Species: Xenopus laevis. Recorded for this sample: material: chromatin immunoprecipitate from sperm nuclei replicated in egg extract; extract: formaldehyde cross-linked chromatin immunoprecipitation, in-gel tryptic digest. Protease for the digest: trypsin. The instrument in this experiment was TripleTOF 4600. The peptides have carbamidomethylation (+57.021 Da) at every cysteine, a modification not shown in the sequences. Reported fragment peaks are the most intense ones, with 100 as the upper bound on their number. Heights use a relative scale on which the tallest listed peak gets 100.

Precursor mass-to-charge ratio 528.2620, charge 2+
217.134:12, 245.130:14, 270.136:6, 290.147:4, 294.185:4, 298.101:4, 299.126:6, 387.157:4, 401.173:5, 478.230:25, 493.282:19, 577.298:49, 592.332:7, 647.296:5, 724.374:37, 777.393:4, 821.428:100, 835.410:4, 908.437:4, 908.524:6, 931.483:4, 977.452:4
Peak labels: 290.147 (y2); 478.230 (y4); 577.298 (y5); 724.374 (y6); 821.428 (y7); 908.437 (y8); 217.134 (int. PF-CO); 245.130 (int. PF)
What it could be: {"FSPFVTSDR": 0.99}
Mods: none
Intensity explained: 75%
Precursor neutral mass: 1054.509 Da
Stretches of unproven order: T6-S7, D8-R9